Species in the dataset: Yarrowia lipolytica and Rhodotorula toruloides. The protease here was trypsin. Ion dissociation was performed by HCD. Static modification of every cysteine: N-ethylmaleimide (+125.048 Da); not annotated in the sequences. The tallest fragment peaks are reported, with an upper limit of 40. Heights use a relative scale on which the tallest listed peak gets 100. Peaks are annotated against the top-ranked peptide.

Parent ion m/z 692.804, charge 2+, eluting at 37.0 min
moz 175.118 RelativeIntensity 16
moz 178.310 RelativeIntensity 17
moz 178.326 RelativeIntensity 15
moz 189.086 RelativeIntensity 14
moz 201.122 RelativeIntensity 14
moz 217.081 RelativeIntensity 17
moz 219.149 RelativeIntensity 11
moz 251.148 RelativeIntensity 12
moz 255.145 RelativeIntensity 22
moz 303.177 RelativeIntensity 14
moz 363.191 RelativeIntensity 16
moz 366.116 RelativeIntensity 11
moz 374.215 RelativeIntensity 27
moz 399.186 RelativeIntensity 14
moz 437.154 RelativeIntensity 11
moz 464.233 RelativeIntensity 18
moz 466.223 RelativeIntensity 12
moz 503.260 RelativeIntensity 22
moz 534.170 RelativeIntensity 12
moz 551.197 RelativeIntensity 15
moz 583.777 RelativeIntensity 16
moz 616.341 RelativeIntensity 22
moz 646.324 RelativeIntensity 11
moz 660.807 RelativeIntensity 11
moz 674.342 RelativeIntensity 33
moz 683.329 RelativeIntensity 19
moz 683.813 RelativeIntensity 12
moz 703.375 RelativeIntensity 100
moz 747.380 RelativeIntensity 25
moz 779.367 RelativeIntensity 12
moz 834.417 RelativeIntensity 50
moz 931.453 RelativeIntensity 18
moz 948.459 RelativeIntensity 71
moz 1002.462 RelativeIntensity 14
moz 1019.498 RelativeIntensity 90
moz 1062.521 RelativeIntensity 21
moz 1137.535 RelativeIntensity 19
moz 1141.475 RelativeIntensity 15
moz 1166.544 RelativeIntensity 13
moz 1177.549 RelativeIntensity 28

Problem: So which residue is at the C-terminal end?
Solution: R = arginine.

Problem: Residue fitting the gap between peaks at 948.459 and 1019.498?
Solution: Taking the difference yields 71.039, in agreement with alanine (A), residue mass 71.037.

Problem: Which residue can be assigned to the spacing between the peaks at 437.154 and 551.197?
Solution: Measured gap 114.043 versus residue mass 114.043: a match to asparagine (N).

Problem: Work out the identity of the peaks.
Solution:
| m/z | ion |
|---|---|
| 175.118 | y1 +R |
| 303.177 | y3 +GA |
| 374.215 | y4 +A |
| 503.260 | y5 +E |
| 616.341 | y6 +I |
| 703.375 | y7 +S |
| 834.417 | y8 +M |
| 948.459 | y9 +N |
| 1019.498 | y10 +A |
| 366.116 | b3 +MSM(+15.99) |
| 437.154 | b4 +A |
| 551.197 | b5 +N |
| 466.223 | y9-NH3^2+ |
| 1002.462 | y10-NH3 |
| 534.170 | b5-NH3 |
| 660.807 | precursor-CH4SO^2+ |
| 201.122 | internal-SI |

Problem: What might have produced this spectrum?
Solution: MSM(+15.99)ANMSIEAGAR
ID confidence: 90%
Could also be: M(+15.99)SMANMSIEAGAR - 10%
The fragments leave the site open.

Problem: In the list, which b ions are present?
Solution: b3, b4 and b5.

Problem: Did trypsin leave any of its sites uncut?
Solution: None present.

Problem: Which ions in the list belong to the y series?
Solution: y1, y3, y4, y5, y6, y7, y8, y9 and y10.